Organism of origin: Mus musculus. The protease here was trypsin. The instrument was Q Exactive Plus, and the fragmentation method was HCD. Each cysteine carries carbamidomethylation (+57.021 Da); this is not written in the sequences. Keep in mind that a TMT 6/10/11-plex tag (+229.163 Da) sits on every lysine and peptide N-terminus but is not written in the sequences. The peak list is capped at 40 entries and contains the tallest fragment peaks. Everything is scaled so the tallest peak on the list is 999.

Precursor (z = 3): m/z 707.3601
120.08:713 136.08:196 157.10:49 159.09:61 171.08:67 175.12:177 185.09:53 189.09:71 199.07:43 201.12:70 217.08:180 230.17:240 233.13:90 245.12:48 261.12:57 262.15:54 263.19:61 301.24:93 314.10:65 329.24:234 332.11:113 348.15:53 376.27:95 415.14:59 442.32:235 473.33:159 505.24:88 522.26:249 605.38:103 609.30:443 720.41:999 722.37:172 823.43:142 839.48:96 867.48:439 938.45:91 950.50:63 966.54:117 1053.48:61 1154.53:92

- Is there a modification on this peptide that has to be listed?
  Negative.

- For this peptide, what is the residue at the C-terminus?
  That is arginine (R).

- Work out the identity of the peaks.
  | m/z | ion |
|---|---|
| 120.08 | immonium F |
| 136.08 | immonium Y |
| 157.10 | int(SP-CO) |
| 175.12 | y1 |
| 185.09 | int(SP) |
| 189.09 | int(TD-CO) |
| 199.07 | int(TD-H2O) |
| 201.12 | int(VT) |
| 217.08 | int(TD) |
| 230.17 | whole tag |
| 233.13 | int(PY-CO) |
| 245.12 | y2-NH3 |
| 261.12 | int(PY) |
| 262.15 | y2 |
| 301.24 | a1 |
| 314.10 | int(TDD-H2O) |
| 329.24 | b1 |
| 332.11 | int(TDD) |
| 348.15 | int(SPY) |
| 442.32 | b2 |
| 505.24 | y4-NH3 |
| 522.26 | y4 |
| 605.38 | b3 |
| 609.30 | y5 |
| 720.41 | b4 |
| 722.37 | y6 |
| 823.43 | y7 |
| 839.48 | a5 |
| 867.48 | b5 |
| 938.45 | y8 |
| 966.54 | b6 |
| 1053.48 | y9 |
| 1154.53 | y10 |

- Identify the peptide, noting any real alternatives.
  VLYDFVTDDTISPYSR
Chance of being right: 99%

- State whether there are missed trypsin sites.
  Zero.

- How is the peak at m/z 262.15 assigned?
  The ion at m/z 262.15 is y2, corresponding to the last 2 residues (SR), charge 1+.